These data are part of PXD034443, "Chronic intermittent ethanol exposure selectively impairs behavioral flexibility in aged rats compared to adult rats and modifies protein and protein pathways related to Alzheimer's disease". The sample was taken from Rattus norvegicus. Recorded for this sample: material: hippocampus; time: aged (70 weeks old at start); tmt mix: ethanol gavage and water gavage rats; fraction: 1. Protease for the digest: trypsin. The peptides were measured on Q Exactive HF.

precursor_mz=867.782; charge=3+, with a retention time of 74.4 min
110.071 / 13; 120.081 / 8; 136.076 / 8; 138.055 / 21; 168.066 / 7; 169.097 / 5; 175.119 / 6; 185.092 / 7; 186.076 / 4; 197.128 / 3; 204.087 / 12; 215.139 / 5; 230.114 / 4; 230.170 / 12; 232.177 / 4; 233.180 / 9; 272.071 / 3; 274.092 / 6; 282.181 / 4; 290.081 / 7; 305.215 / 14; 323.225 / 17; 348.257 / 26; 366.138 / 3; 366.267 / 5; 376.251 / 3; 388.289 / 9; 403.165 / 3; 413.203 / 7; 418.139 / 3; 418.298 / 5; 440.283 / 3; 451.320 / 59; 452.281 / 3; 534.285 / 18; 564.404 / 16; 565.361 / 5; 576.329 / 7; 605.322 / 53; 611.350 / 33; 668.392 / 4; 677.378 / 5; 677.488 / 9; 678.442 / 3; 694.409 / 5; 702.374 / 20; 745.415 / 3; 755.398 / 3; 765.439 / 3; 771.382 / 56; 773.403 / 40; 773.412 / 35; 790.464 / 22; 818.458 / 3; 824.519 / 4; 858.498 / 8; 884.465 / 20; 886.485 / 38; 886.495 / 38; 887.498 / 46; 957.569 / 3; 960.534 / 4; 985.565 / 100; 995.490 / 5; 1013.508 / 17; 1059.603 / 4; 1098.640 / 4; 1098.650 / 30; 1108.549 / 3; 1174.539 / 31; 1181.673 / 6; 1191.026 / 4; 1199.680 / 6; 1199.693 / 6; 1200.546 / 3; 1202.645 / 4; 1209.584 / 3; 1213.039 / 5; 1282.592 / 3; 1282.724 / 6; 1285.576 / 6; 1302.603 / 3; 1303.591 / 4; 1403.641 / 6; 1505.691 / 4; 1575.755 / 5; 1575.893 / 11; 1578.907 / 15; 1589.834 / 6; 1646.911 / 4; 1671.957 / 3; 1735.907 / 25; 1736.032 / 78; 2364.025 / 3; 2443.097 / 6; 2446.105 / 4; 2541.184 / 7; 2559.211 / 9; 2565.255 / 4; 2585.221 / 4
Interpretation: [+304.2071]-NDAPALVITTQC[+57.0215]EIC[+57.0215]C[+57.0215]K[+304.2071] (very high, 99%)
Modifications: a TMTpro tag on the N-terminus, carbamidomethylation on C12, carbamidomethylation on C15, carbamidomethylation on C16 and a TMTpro tag on K17
Elemental formula: C97[13C]14H187N25[15N]4O35S3
Intensity explained: 45%
Measured neutral mass: 2600.324 Da
Marked peaks: 451.32: y1, 611.35: y2, 771.38: y3, 884.47: y4, 1013.51: y5, 534.29: b2, 605.32: b3, 702.37: b4, 773.41: b5, 886.50: b6, 985.57: b7, 1098.65: b8, 1199.69: b9, 995.49: y5-H2O, 755.40: b5-H2O, 1282.72: b10-H2O, 745.42: a5, 858.50: a6, 957.57: a7, 169.10: int(AP), 197.13: int(IT-H2O), 215.14: int(IT), 230.11: int(TQ), 272.07: int(C[+57.0215]E-H2O), 282.18: int(PAL), 290.08: int(C[+57.0215]E), 403.17: int(C[+57.0215]EI), 418.14: int(QC[+57.0215]E), 305.22: intact tag